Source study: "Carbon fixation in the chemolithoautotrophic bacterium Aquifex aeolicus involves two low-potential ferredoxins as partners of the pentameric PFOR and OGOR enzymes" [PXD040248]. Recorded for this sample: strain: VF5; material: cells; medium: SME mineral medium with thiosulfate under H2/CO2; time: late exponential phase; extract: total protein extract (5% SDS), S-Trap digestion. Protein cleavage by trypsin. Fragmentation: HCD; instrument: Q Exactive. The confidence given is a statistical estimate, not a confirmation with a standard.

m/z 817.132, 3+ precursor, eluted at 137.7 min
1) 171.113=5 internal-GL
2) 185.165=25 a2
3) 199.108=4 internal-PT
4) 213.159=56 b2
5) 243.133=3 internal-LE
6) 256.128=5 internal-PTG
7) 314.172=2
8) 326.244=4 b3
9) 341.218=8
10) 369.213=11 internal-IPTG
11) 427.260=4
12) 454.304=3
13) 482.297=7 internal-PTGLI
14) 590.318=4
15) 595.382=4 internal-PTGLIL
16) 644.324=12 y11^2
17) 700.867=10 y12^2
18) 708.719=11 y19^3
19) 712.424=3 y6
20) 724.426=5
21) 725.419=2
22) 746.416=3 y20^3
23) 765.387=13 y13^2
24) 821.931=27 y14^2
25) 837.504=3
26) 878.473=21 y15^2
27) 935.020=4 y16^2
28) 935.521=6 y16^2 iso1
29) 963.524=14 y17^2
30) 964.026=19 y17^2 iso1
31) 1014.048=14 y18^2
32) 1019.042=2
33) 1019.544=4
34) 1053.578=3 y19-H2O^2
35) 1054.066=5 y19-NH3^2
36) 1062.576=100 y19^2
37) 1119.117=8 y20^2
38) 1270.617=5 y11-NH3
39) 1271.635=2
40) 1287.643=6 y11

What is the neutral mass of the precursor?
Subtract 1.00728 from the m/z and multiply the result by 3: 2448.374 Da.

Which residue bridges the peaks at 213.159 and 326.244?
The observed gap, 113.085, agrees with the residue mass of leucine or isoleucine (L/I), 113.084.

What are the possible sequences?
1. VLIPTGLILEIPEGYEGQVRPR | 0.99